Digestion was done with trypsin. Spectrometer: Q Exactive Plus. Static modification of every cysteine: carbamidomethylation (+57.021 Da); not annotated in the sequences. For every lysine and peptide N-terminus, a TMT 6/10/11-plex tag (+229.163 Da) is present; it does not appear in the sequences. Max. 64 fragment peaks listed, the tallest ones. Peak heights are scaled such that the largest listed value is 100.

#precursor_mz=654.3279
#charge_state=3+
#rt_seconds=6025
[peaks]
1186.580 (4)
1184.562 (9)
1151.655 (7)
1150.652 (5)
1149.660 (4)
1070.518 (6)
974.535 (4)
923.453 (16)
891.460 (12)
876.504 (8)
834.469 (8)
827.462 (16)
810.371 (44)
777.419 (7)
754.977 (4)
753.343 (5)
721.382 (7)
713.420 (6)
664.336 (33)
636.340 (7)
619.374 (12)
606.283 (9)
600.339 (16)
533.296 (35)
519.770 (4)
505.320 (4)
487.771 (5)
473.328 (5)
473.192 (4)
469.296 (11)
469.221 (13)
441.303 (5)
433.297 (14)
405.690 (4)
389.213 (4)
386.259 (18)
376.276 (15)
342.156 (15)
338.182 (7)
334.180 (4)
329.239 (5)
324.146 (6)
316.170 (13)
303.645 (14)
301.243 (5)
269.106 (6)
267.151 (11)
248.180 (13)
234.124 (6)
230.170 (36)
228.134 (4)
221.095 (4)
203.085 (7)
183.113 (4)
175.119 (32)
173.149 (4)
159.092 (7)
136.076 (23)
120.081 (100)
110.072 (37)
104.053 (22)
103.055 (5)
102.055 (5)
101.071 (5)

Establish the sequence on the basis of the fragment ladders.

The precursor ion at m/z 654.3279 carries charge 3+, so its neutral mass is 1959.962 Da.

y-ion ladder, read starting at the C-terminus, from H2O plus a proton (19.018):
y1 175.119: +156.101 = R
y2 338.182: +163.063 = Y
y3 469.221: +131.039 = M
y4 606.283: +137.062 = H
y5 753.343: +147.060 = F
y6 810.371: +57.028 = G
y7 923.453: +113.082 = L/I
y8 1070.518: +147.065 = F
y9 1184.562: +114.044 = N
What remains between the final y ion and the whole peptide (MH+)? 776.41 = a gap, left open

We read the b series from the N-terminus, starting from a proton (1.007):
b1 329.239: +328.232 = V with the terminal +229.16
b2 386.259: +57.020 = G
b3 533.296: +147.037 = M(+15.99)
b4 664.336: +131.040 = M
b5 777.419: +113.083 = L/I
b6 891.460: +114.041 = N

Matched to VGM[Oxidation]MLNFLGFHMYR, 1959.972 Da calc. Caveat: nothing in these steps tells L from I.

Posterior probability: 0.90
Fragment ions: 104.053: imm M, 110.072: imm H, 120.081: imm F, 136.076: imm Y, 175.119: y1, 228.134: internal LN, 230.170: tag ion, 269.106: internal HM, 301.243: a1, 303.645: y4(2+), 329.239: b1, 338.182: y2, 342.156: internal GFH, 386.259: b2, 405.690: y6(2+), 469.221: y3, 469.296: b3-CH4SO, 533.296: b3, 600.339: b4-CH4SO, 606.283: y4, 636.340: a4, 664.336: b4, 713.420: b5-CH4SO, 753.343: y5, 777.419: b5, 810.371: y6, 827.462: b6-CH4SO, 891.460: b6, 923.453: y7, 974.535: b7-CH4SO, 1070.518: y8, 1184.562: y9